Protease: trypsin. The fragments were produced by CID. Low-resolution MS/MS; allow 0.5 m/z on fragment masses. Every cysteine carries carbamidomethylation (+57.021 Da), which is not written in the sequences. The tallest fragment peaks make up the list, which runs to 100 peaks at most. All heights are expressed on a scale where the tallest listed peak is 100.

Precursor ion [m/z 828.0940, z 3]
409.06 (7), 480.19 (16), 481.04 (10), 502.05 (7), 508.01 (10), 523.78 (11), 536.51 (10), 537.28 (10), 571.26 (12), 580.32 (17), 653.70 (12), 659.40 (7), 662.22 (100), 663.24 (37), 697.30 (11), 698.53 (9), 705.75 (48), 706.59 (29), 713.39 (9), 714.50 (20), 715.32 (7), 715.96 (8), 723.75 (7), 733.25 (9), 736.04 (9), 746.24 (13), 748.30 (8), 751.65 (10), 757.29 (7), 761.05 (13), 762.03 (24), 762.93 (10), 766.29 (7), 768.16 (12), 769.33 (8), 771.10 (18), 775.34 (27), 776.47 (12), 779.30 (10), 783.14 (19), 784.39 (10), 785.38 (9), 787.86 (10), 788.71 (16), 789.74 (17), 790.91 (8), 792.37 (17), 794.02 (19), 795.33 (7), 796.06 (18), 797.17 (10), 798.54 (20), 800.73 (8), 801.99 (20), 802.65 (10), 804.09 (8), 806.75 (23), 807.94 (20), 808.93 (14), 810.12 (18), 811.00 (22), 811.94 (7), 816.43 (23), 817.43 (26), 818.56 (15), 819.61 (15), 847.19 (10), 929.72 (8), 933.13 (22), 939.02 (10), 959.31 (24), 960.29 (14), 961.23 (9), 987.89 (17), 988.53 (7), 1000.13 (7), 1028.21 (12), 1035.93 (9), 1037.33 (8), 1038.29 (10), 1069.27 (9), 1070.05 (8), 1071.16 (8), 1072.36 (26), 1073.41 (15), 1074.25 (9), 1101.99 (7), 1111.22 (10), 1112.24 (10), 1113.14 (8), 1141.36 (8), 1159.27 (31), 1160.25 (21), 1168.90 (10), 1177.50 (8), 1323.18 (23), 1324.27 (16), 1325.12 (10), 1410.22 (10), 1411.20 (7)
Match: IAAAPSHVVILSPNNFDEVVM[Oxidation]DK
Certainty: 0.99
Molecular formula: C110H176N28O35S
Share of listed intensity explained: 33%
Bonds covered: 8 of 22
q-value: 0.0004
Precursor neutral mass: 2481.260 Da
Identified fragments: y3+ 409.06 | b10++ 480.19 | y4+ 508.01 | b11++ 536.51 | b12++ 580.32 | y11++ 662.22 | y12++ 705.75 | y6+ 736.04 | y13++ 762.03 | b16++ 816.43 | b10+ 959.31 | b10+ iso1 960.29 | b19++ 987.89 | b20++ 1037.33 | b11+ 1072.36 | b11+ iso1 1073.41 | b21-H2O++ 1101.99 | y9+ 1112.24 | y9+ iso1 1113.14 | b12+ or b22-H2O++ 1159.27 | y11+ 1323.18 | y11+ iso1 1324.27 | y12+ 1410.22 | y12+ iso1 1411.20